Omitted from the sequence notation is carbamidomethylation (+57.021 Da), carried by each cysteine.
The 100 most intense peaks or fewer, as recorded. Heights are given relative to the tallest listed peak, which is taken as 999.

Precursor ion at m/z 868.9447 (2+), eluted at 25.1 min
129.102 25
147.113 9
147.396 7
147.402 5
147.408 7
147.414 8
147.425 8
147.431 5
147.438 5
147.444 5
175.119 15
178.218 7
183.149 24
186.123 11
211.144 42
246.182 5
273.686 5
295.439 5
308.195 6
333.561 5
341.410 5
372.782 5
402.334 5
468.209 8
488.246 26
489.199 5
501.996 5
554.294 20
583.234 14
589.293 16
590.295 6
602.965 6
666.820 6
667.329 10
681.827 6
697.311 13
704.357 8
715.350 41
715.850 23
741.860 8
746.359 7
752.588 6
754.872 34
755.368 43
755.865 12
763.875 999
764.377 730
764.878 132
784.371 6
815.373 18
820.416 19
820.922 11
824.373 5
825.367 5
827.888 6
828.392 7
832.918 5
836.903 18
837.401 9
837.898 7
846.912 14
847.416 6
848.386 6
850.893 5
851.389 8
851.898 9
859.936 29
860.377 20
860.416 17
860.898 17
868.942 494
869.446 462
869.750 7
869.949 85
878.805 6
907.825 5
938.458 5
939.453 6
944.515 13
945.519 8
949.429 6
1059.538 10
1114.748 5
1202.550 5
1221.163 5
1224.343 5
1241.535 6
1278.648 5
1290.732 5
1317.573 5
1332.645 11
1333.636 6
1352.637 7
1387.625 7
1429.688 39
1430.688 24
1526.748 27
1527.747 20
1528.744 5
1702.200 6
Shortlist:
1. PLPPSADDNLKTPSER (prob. 99%)
Formula: C74H121N21O27
Mass error: +0.4 ppm
Intensity explained: 87%
Bonds covered: 9 of 15
Measured neutral mass: 1735.875 Da
Order not fixed by the main ion series: S5-D7, N9-K11, P13-E15
Annotation:
* 175.119 = y1
* 183.149 = a2
* 211.144 = b2
* 308.195 = b3
* 468.209 = internal PPSAD
* 488.246 = y4
* 583.234 = internal PPSADD
* 589.293 = y5
* 590.295 = y5 M+1
* 666.820 = y12^2
* 715.350 = y13^2
* 715.850 = y13^2 M+1
* 754.872 = y14-H2O^2
* 755.368 = y14-NH3^2
* 755.865 = y14-NH3^2 M+1
* 763.875 = y14^2
* 764.377 = y14^2 M+1
* 764.878 = y14^2 M+2
* 820.416 = y15^2
* 820.922 = y15^2 M+1
* 859.936 = p-H2O^2
* 868.942 = p^2
* 869.446 = p^2 M+1
* 869.949 = p^2 M+2
* 944.515 = y8
* 945.519 = y8 M+1
* 1059.538 = y9
* 1332.645 = y12
* 1429.688 = y13
* 1430.688 = y13 M+1
* 1526.748 = y14
* 1527.747 = y14 M+1
* 1528.744 = y14 M+2

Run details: Sample conditions: run type: standard. Fragmentation technique: HCD. Source: synthetic peptides.